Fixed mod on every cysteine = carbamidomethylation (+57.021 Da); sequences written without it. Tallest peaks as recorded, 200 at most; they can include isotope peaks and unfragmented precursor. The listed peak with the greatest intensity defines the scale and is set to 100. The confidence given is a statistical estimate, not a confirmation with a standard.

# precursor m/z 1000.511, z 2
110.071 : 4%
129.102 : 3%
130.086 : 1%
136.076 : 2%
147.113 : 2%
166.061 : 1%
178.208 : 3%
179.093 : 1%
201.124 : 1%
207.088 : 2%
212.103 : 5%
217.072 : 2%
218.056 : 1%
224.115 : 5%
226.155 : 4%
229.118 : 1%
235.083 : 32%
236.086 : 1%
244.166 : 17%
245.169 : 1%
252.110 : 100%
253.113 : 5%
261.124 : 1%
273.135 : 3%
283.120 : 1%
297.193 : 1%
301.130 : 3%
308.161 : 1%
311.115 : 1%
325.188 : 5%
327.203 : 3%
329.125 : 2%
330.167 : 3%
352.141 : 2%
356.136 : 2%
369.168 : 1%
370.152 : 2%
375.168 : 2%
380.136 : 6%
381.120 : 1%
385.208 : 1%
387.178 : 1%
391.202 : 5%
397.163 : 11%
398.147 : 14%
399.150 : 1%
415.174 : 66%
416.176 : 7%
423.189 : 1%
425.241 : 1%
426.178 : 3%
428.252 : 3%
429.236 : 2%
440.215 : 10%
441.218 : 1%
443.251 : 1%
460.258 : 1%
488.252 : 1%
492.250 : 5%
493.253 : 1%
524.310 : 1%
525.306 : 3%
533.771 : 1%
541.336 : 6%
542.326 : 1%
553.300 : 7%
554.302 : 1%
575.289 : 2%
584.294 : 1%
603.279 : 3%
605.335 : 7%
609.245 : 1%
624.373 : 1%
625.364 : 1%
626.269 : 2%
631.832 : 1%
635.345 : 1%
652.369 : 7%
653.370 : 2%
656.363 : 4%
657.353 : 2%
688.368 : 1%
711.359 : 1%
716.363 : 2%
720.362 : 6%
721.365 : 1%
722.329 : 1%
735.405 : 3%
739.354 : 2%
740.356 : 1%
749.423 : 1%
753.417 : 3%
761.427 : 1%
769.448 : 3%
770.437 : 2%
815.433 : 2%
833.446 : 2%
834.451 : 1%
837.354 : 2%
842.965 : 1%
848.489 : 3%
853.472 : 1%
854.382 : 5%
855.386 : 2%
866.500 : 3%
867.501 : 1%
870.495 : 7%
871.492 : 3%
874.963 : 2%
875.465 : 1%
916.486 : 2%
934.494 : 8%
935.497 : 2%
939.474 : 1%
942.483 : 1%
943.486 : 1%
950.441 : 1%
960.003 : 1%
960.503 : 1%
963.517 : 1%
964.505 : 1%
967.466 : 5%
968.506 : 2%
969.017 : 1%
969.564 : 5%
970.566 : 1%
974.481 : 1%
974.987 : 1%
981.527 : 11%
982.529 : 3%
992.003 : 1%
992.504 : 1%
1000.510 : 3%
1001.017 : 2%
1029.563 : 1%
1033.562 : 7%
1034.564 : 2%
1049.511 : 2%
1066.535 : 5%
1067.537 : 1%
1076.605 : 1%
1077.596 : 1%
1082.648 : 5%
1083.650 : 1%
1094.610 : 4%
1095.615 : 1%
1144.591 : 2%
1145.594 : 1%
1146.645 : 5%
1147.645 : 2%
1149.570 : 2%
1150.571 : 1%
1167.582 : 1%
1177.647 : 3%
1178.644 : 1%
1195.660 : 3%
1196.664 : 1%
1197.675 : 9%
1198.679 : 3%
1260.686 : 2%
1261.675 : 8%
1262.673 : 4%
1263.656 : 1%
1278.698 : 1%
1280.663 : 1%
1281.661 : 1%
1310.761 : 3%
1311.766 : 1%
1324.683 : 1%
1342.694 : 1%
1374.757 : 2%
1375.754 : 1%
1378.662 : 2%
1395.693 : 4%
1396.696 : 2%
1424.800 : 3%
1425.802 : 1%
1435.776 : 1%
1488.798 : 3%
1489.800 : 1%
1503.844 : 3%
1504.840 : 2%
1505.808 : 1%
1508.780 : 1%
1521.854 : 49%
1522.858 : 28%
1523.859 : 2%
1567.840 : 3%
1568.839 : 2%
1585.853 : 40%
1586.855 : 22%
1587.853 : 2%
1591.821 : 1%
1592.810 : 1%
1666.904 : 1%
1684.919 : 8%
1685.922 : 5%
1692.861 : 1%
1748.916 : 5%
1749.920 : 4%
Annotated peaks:
mz,ion
147.11,y1
244.17,y2
391.20,y3
492.25,y4
605.34,y5
720.36,y6
833.45,y7
934.49,y8
1033.56,y9
1146.65,y10
1261.68,y11
1374.76,y12
1488.80,y13
1585.85,y14
1748.92,y15
874.96,y15 2+
943.49,y16 2+
252.11,b2
415.17,b3
626.27,b5
739.35,b6
854.38,b7
967.47,b8
1066.54,b9
533.77,b9 2+
1167.58,b10
584.29,b10 2+
1280.66,b11
1395.69,b12
1508.78,b13
129.10,y1-H2O
130.09,y1-NH3
226.16,y2-H2O
327.20,y3-CH4SO
428.25,y4-CH4SO
541.34,y5-CH4SO
656.36,y6-CH4SO
769.45,y7-CH4SO
815.43,y7-H2O
870.50,y8-CH4SO
916.49,y8-H2O
969.56,y9-CH4SO
1082.65,y10-CH4SO
1197.68,y11-CH4SO
1310.76,y12-CH4SO
1424.80,y13-CH4SO
1521.85,y14-CH4SO
1567.84,y14-H2O
1684.92,y15-CH4SO
842.97,y15-CH4SO 2+
235.08,b2-NH3
397.16,b3-H2O
398.15,b3-NH3
609.25,b5-NH3
722.33,b6-NH3
837.35,b7-NH3
950.44,b8-NH3
1049.51,b9-NH3
1149.57,b10-H2O
575.29,b10-H2O 2+
631.83,b11-H2O 2+
1378.66,b12-NH3
1591.82,b14-H2O
1592.81,b14-NH3
1692.86,b15-CH4SO
224.12,a2
387.18,a3
711.36,a6
939.47,a8
968.51,prec-CH4SO 2+
992.00,prec-NH3 2+
1000.51,prec 2+
201.12,int. VT
212.10,int. PN
229.12,int. ID
261.12,int. YP
273.14,int. HY-CO
301.13,int. HY
325.19,int. PNI
330.17,int. TLD
375.17,int. YPN
429.24,int. DIVT
440.22,int. PNID
443.25,int. TLDI
488.25,int. YPNI
553.30,int. PNIDI
652.37,int. PNIDIV
110.07,Imm-H
136.08,Imm-Y
236.09,b2-NH3 13C
245.17,y2 13C
253.11,b2 13C
399.15,b3-NH3 13C
416.18,b3 13C
441.22,int. PNID 13C
493.25,y4 13C
554.30,int. PNIDI 13C
653.37,int. PNIDIV 13C
721.37,y6 13C
740.36,b6 13C
834.45,y7 13C
855.39,b7 13C
871.49,y8-CH4SO 13C
875.47,y15 2+ 13C
935.50,y8 13C
969.02,prec-CH4SO 2+ 13C
970.57,y9-CH4SO 13C
992.50,prec-NH3 2+ 13C
1001.02,prec 2+ 13C
1034.56,y9 13C
1067.54,b9 13C
1083.65,y10-CH4SO 13C
1147.65,y10 13C
1150.57,b10-H2O 13C
1198.68,y11-CH4SO 13C
1262.67,y11 13C
1263.66,y11 13C2
1281.66,b11 13C
1311.77,y12-CH4SO 13C
1375.75,y12 13C
1396.70,b12 13C
1425.80,y13-CH4SO 13C
1489.80,y13 13C
1522.86,y14-CH4SO 13C
1523.86,y14-CH4SO 13C2
1568.84,y14-H2O 13C
1586.86,y14 13C
1587.85,y14 13C2
1685.92,y15-CH4SO 13C
1749.92,y15 13C
Putative peptide: NHYPNIDIVTLDITM[Oxidation]PK (0.99)
Molecular formula: C89H142N22O28S | Intensity explained: 85% | Bond coverage: 16 of 16 | Precursor neutral mass: 1999.007 Da | Residues whose order the peaks leave open: none

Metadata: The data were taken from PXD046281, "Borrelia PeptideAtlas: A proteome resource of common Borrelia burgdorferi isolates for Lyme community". The biological material was derived from Borreliella burgdorferi. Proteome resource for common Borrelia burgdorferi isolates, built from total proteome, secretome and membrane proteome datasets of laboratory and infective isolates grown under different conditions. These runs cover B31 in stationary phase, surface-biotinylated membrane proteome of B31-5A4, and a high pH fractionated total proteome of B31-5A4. Sample details: run type: fraction series; strain: B31-5A4; extract: total proteome, high pH reversed-phase fractionation; fraction: fraction 6.